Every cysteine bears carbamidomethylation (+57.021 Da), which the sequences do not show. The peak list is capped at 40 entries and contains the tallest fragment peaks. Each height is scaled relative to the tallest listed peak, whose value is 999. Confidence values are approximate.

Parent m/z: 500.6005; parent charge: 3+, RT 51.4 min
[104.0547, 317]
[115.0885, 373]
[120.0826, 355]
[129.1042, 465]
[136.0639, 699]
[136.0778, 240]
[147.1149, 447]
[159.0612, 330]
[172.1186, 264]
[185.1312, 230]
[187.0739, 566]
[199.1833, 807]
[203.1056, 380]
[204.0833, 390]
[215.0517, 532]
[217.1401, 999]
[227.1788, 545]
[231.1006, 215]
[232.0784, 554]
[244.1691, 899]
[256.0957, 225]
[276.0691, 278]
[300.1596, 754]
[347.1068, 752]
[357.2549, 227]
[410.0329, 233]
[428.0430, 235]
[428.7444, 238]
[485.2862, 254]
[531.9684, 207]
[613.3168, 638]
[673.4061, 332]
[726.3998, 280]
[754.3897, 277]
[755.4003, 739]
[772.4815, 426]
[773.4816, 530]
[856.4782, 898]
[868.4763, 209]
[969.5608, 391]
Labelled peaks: 147.11 (y1) | 244.17 (y2) | 357.25 (y3) | 856.48 (y7) | 428.74 (y7^2) | 969.56 (y8) | 485.29 (y8^2) | 232.08 (b2) | 347.11 (b3) | 129.10 (y1-18) | 204.08 (a2) | 300.16 (DAL internal) | 120.08 (immonium F)
Leading candidate: ACDALITNFHLPK
Probability: 0.99
Other candidates: -
Calculated mass: 1498.7602 Da; Precursor mass error: +12.9 ppm; Matched intensity: 37%; Cleavages seen: 7 of 12; Protein's organism: Brochothrix thermosphacta; Measured neutral mass: 1498.780 Da

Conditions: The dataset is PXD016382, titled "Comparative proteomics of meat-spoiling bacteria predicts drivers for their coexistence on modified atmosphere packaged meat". Sample conditions: material: bacterial cells; medium: meat simulation medium; time: exponential growth phase. Proteins were subjected to digestion with trypsin. Instrument: Q Exactive HF-X; fragmentation: HCD.